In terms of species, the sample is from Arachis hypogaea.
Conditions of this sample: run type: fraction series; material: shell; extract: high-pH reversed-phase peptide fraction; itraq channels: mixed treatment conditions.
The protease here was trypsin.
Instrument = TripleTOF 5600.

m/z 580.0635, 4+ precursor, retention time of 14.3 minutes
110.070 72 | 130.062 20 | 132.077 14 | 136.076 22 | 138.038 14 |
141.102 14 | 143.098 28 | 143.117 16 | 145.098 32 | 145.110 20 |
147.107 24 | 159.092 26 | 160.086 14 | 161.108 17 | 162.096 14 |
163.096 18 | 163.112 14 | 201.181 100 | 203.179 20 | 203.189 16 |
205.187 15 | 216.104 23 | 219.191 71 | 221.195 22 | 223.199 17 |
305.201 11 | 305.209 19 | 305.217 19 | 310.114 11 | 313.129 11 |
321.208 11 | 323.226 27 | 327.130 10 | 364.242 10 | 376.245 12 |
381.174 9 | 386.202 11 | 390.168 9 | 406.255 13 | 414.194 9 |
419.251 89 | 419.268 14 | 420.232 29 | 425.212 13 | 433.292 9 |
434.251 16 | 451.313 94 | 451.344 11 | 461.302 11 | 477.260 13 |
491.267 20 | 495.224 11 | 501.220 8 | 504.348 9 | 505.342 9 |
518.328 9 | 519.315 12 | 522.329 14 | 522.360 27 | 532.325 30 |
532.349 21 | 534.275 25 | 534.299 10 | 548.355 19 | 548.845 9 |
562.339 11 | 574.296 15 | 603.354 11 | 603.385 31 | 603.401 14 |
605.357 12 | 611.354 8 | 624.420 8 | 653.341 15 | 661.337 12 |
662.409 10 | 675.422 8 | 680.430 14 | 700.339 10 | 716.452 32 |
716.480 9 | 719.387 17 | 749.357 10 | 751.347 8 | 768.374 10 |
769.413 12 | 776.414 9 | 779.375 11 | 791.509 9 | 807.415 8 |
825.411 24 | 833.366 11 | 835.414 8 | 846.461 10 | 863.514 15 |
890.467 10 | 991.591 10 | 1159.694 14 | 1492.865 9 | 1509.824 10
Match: (+304.21)-NLALFQHHDGVTGTAK(+304.21)
Probability: 99%
PTMs: an iTRAQ 8-plex tag on the N-terminus and an iTRAQ 8-plex tag on K16
Calculated mass: 2316.2800 Da
Mass error: -23.7 ppm
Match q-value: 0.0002
Neutral mass: 2316.225 Da
Identified fragments: 110.070 Imm-H; 305.217 cleaved tag; 310.114 internal HDG; 419.251 b1; 451.313 y1; 504.348 a2; 522.360 y2; 532.349 b2; 603.385 b3; 662.409 y4-H2O; 680.430 y4; 716.452 b4; 719.387 b10²⁺; 863.514 b5; 991.591 b6